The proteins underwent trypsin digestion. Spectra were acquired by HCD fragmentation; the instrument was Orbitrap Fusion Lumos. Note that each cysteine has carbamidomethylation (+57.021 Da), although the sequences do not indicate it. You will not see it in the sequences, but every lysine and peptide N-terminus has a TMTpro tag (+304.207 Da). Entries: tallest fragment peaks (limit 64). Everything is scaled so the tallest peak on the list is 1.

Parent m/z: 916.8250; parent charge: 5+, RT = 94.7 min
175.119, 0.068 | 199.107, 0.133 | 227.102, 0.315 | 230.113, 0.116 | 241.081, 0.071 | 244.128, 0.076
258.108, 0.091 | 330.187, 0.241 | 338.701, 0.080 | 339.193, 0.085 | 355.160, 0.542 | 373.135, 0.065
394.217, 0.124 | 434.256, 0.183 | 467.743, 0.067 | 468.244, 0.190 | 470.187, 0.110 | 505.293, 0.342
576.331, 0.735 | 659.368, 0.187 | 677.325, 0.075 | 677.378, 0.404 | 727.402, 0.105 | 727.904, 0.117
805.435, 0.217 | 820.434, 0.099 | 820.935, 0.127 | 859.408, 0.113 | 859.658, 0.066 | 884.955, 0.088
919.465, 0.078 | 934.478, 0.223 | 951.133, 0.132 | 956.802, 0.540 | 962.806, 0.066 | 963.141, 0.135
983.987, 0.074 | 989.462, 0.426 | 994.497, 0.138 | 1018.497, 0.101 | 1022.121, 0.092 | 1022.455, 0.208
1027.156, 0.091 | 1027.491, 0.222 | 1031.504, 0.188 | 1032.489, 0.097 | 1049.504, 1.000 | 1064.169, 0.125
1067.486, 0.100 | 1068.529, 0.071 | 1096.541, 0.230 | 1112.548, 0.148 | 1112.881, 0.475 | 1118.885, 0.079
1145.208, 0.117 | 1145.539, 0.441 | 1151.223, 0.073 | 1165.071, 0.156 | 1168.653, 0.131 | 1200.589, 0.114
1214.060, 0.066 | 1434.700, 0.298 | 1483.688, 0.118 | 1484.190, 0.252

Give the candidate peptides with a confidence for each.
1. EAATQEDPEQLPELEAHGVS[Phospho]ES[Phospho]EGEERPVAEEEILLR, 0.99

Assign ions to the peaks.
175.119,y1
1168.653,y10
727.402,y12^2
820.434,y14^2
884.955,y15^2
1022.121,y26^3
434.256,b1
505.293,b2
576.331,b3
677.378,b4
805.435,b5
934.478,b6
1049.504,b7
919.465,y16-H3PO4^2
983.987,y17-H3PO4^2
1067.486,y18-H3PO4^2
1214.060,y21-H3PO4^2
1483.688,y26-H3PO4^2
659.368,b4-H2O
199.107,PE-CO internal
227.102,PE internal
230.113,TQ internal
244.128,AAT internal
258.108,QE internal
355.160,PEQ internal
373.135,QED internal
468.244,PEQL internal
470.187,QEDP internal
677.325,PELEAH internal
727.904,y12^2 M+1
820.935,y14^2 M+1
1022.455,y26^3 M+1
1484.190,y26-H3PO4^2 M+1

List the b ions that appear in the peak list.
b1, b2, b3, b4, b5, b6 and b7.

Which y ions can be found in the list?
y1, y10, y12, y14, y15 and y26.